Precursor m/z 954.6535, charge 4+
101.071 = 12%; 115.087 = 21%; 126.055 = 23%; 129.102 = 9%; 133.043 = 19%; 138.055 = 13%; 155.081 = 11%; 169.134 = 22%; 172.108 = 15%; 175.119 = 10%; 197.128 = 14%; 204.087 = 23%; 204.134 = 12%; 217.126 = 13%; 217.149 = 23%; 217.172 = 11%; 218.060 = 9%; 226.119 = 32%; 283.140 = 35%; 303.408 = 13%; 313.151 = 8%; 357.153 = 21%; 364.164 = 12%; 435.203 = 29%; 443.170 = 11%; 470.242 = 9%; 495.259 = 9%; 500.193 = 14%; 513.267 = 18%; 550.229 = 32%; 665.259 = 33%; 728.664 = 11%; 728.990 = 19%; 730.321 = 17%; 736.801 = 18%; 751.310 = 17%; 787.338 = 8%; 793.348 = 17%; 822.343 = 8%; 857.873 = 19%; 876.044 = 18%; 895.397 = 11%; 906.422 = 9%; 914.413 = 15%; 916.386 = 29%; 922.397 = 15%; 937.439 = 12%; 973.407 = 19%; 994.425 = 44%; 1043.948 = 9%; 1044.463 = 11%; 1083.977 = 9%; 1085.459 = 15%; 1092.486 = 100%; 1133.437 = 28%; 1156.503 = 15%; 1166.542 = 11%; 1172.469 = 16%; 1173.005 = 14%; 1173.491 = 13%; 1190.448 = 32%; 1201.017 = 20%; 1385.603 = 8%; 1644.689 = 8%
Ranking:
1) APGSSLGC[+57.0215]GEGC[+57.0215]GPQGC[+57.0215]PVC[+57.0215]LAEETQAYEKN[+0.9840]DAC[+57.0215]GK, high
PTMs: carbamidomethylation on C8, carbamidomethylation on C12, carbamidomethylation on C17, carbamidomethylation on C20, deamidation on N31 and carbamidomethylation on C34; Monoisotopic mass: 3814.5637 Da; Intensity explained: 69%; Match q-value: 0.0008; Protein: Mucin-2 (Fcgbp, E9Q9C6); Location: 2195-2230; Species: Mus musculus; Measured neutral mass: 3814.585 Da
Fragment annotation: 101.071 = Imm-Q, 129.102 = y1-H2O, 133.043 = Imm-C(cam), 155.081 = internal-PG, 169.134 = internal-PV-CO, 197.128 = internal-PV, 204.134 = y2, 218.060 = internal-GC[+57.0215], 226.119 = b3, 283.140 = internal-GPQ, 313.151 = b4, 364.164 = y3, 435.203 = y4, 443.170 = internal-C[+57.0215]GPQ, 470.242 = internal-PVC[+57.0215]L, 495.259 = b6-H2O, 513.267 = b6, 550.229 = y5, 665.259 = y6, 728.664 = y19³⁺, 730.321 = b8, 787.338 = b9, 793.348 = y7, 822.343 = y14²⁺, 857.873 = y15²⁺, 876.044 = y23³⁺, 914.413 = y16²⁺, 916.386 = b10, 922.397 = y8, 973.407 = b11, 994.425 = y17²⁺, 1043.948 = y18²⁺, 1083.977 = y19-NH3²⁺, 1085.459 = y9, 1092.486 = y19²⁺, 1133.437 = b12, 1156.503 = y10, 1190.448 = b13, 1201.017 = y21²⁺, 1385.603 = y12

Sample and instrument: Organisms in this study: Homo sapiens and Mus musculus. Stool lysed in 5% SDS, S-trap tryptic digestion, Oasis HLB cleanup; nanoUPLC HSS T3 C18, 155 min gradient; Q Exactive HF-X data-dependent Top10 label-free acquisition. Protease: trypsin. How were the ions fragmented? By HCD.